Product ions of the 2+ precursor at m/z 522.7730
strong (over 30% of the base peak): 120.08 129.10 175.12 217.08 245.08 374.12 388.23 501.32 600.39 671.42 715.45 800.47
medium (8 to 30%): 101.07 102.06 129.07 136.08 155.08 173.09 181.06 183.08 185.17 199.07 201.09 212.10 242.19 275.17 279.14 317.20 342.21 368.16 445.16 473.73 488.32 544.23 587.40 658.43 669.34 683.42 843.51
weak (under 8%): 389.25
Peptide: DEEAVIAAAR
Certainty: 0.99
Also possible: none
Modified residues: none
Molecular formula: C43H73N13O17
Error: +6.4 ppm
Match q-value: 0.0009
Protein: Transketolase (SAMN02745219_00566, A0A1M6C240)
What each peak is: 501.32: y5; 671.42: y7; 600.39: y6; 245.08: b2; 217.08: a2; 800.47: y8; 388.23: y4; 374.12: b3; 175.12: y1; 445.16: b4; 102.06: imm E; 173.09: int EA-CO; 201.09: int EA; 317.20: y3; 183.08: int EA-H2O; 544.23: b5

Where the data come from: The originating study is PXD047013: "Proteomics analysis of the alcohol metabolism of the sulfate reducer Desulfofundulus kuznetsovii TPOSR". Species: Desulfofundulus sp. TPOSR. The sample: strain: TPOSR (DSM 110707); genome: GCF_011393055.1; material: cells; treatment: methanol (20 mM) as electron donor; time: mid-exponential phase. The proteins underwent trypsin digestion. Acquisition details: instrument Orbitrap Exploris 480, fragmentation HCD.